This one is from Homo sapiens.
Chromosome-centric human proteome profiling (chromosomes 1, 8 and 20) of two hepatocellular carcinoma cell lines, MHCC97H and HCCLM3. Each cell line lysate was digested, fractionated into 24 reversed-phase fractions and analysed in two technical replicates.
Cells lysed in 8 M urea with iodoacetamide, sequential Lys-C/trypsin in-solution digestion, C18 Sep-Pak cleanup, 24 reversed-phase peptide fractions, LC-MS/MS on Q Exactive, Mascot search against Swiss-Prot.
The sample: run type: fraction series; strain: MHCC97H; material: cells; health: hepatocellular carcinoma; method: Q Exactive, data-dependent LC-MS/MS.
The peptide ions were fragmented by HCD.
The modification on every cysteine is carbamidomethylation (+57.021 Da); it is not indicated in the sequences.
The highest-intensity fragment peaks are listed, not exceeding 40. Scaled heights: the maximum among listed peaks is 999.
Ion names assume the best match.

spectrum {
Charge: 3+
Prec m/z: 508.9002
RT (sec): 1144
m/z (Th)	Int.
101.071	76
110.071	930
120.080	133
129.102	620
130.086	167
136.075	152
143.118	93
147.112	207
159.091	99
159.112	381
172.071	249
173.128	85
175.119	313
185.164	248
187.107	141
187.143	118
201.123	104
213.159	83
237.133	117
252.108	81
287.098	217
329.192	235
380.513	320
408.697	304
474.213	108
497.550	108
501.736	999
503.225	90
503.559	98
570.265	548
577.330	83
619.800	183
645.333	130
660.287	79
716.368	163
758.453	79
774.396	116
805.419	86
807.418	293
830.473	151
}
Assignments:
Imm-H	110.071
Imm-W	159.091
b2	172.071
y1	175.119
int VH	237.133
b3	287.098
y3	329.192
y7(2+)	408.697
y8(2+)	501.736
parent-17(3+)	503.225
parent-17(3+) M+1	503.559
y9(2+)	570.265
y10(2+)	619.800
Best match: NGDVHWGNCRPGR
Estimated probability: 99%
Calculated monoisotopic mass: 1523.6800 Da | Explained intensity: 50% | Organism: Homo sapiens